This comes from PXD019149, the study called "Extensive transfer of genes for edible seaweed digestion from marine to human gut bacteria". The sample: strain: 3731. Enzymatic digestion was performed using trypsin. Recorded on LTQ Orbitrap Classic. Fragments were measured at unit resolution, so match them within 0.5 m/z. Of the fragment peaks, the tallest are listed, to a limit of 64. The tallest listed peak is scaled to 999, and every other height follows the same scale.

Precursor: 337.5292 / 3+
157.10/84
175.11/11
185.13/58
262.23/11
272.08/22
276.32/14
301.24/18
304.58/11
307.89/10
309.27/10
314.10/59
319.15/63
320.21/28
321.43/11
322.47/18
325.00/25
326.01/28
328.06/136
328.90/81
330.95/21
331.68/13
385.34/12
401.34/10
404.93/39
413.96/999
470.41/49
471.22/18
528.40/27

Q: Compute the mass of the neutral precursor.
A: Computed: 1009.566 Da. Method: (m/z − 1.00728) × 3.

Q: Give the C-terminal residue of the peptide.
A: R = arginine.

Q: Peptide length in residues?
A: Residue count: 9.

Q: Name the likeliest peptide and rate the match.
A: {"ALGLKEHSR": "secure"}

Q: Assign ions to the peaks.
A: 528.40 is y4 | 413.96 is y7++ | 470.41 is y8++ | 314.10 is y8+++ | 185.13 is b2 | 404.93 is y7-H2O++ | 157.10 is a2 or y1-H2O

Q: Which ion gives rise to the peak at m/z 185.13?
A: m/z: 185.13 | Ion: b2 | Description: the first 2 residues (AL), charge 1+

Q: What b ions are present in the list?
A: b2.